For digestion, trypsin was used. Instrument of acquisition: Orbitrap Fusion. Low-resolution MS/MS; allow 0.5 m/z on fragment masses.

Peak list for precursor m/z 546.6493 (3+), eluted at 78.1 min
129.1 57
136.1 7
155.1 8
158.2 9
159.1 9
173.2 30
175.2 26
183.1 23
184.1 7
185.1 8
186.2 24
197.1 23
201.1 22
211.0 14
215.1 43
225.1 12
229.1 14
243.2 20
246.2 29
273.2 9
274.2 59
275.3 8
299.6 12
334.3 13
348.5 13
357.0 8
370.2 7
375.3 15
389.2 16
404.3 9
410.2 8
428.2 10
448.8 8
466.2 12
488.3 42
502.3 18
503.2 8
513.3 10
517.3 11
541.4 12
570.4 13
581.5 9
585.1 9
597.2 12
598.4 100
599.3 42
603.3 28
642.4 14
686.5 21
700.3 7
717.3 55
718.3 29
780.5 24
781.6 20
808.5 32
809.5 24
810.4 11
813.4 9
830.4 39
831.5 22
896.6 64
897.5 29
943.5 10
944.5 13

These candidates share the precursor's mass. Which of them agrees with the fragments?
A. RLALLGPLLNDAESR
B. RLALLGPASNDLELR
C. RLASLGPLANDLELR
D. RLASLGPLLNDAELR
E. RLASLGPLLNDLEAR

E, sequence RLASLGPLLNDLEAR. b and y ions with a match: 1 for A, 1 for B, 11 for C, 14 for D and 16 for E.

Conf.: 0.99
Annotated peaks: a1 129.1, y1 175.2, b4 2+ 215.1, y2-NH3 229.1, y2 246.2, b7 2+ 348.5, y3 375.3, b4-H2O 410.2, y4 488.3, a5 513.3, b5 541.4, a6 570.4, b6 598.4, b6 isotope 599.3, y5 603.3, y6-NH3 700.3, y6 717.3, y6 isotope 718.3, b8 808.5, y7-NH3 813.4, y7 830.4, y7 isotope 831.5, y8 943.5